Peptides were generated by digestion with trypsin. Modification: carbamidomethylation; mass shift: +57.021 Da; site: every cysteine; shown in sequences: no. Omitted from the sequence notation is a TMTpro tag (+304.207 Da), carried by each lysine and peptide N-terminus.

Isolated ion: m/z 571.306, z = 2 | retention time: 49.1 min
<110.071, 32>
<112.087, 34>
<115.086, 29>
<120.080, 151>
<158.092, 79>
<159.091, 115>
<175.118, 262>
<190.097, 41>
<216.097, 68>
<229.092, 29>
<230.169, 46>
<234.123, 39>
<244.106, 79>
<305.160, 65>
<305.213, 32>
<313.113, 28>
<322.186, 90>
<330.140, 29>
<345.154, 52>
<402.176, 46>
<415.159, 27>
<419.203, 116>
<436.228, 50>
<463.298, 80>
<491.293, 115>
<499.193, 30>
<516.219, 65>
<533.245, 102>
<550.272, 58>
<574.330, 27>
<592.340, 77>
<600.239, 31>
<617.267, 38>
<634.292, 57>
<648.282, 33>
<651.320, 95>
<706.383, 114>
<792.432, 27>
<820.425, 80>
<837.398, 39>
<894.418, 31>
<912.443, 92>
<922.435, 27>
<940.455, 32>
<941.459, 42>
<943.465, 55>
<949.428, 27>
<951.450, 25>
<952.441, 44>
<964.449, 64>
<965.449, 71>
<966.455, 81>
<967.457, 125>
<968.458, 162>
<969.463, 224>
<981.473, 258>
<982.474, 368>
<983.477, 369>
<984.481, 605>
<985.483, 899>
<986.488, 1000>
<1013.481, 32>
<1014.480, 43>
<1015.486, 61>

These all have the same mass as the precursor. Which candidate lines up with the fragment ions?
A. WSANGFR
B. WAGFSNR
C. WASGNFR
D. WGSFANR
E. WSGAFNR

It's C: WASGNFR. Matches among the b and y ions: 5 for A, 3 for B, 7 for C, 3 for D and 5 for E.

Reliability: 0.90
Matched peaks: y1 at 175.118 | y2 at 322.186 | y3 at 436.228 | y6 at 651.320 | b1 at 491.293 | b4 at 706.383 | b5 at 820.425 | y1-NH3 at 158.092 | y2-NH3 at 305.160 | y3-NH3 at 419.203 | y6-NH3 at 634.292 | a1 at 463.298 | a5 at 792.432 | internal-ASG at 216.097 | internal-ASGN at 330.140 | immonium R-NH3 at 112.087 | immonium F at 120.080 | immonium W at 159.091 | intact tag at 305.213